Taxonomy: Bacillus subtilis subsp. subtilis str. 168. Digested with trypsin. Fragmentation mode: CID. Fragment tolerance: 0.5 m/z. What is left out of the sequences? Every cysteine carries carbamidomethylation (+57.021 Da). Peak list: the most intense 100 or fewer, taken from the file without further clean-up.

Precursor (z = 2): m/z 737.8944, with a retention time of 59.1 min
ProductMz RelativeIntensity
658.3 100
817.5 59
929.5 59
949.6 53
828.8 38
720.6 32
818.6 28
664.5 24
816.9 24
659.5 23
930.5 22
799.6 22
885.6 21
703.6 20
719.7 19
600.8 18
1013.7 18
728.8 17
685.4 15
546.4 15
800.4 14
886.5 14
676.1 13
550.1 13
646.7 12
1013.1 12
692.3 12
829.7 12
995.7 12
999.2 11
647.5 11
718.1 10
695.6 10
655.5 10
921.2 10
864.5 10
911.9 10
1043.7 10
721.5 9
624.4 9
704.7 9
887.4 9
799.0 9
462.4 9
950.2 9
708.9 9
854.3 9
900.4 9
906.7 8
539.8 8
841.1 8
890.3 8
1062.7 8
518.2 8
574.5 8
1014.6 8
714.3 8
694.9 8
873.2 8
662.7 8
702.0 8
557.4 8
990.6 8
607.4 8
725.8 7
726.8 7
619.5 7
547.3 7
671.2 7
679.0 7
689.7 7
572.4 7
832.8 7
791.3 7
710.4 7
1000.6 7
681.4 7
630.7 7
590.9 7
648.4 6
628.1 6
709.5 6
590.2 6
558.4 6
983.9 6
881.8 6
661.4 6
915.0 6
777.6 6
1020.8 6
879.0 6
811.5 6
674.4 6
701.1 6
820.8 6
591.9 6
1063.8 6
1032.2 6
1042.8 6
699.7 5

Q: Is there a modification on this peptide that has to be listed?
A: Modifications to report: none.

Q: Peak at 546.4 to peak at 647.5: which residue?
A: A difference of 101.1 is observed; it matches threonine (T), residue mass 101.0.

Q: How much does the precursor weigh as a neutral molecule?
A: Neutral mass: 1473.774 Da; formula: (m/z − 1.00728) × 2.

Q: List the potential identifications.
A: GVEFLTGLPVTNVE
Match probability: 99%
Not ruled out: n/a

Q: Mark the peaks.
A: 462.4: y4+ | 546.4: b5+ | 547.3: b5+ isotope | 619.5: a6+ | 647.5: b6+ | 658.3: y6+ | 659.5: y6+ isotope | 728.8: precursor-H2O++ | 811.5: y8-NH3+ | 817.5: b8+ | 818.6: b8+ isotope | 828.8: y8+ | 829.7: y8+ isotope | 929.5: y9+ | 930.5: y9+ isotope | 995.7: b10-H2O+ | 1013.7: b10+ | 1014.6: b10+ isotope | 1042.8: y10+

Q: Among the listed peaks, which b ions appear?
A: b5, b6, b8 and b10.